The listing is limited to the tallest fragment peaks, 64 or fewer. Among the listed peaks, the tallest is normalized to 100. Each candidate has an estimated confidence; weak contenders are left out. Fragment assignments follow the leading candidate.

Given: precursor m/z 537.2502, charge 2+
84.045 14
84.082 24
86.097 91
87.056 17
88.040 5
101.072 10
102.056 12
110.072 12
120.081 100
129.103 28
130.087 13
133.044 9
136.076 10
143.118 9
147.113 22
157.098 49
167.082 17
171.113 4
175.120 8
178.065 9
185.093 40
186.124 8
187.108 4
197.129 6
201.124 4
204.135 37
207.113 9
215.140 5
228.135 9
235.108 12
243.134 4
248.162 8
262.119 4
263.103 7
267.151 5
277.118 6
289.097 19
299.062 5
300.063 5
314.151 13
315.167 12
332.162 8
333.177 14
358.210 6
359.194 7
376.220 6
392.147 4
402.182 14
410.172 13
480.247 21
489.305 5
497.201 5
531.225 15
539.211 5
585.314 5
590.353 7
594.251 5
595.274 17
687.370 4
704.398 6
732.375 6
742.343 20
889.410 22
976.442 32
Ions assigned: 84.045 -> imm. E-H2O | 84.082 -> imm. K-NH3 | 88.040 -> imm. D | 102.056 -> imm. E | 120.081 -> imm. F | 129.103 -> y1-H2O | 130.087 -> y1-NH3 | 147.113 -> y1 | 157.098 -> a2 | 167.082 -> b2-H2O | 185.093 -> b2 | 186.124 -> y2-H2O | 187.108 -> y2-NH3 | 204.135 -> y2 | 207.113 -> int. SF-CO | 235.108 -> int. SF | 263.103 -> int. FD | 277.118 -> int. FE | 314.151 -> b3-H2O | 315.167 -> y3-H2O | 332.162 -> b3 | 333.177 -> y3 | 392.147 -> int. DFE | 410.172 -> int. FFD | 480.247 -> y4 | 497.201 -> int. SFFD | 539.211 -> int. FDFE | 595.274 -> y5 | 742.343 -> y6 | 889.410 -> y7 | 976.442 -> y8
Peptide call: PSFFDFEGK
Match confidence: 0.99
PTMs: none
Monoisotopic mass: 1072.4866 Da
Error: -0.7 ppm
Cleavages seen: 8 of 8
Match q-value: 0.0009
Species: Homo sapiens
Neutral mass: 1072.486 Da

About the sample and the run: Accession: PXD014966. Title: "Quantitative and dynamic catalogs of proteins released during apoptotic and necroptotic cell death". Organism of origin: Homo sapiens. Peptides were produced with trypsin as the protease. These are HCD spectra.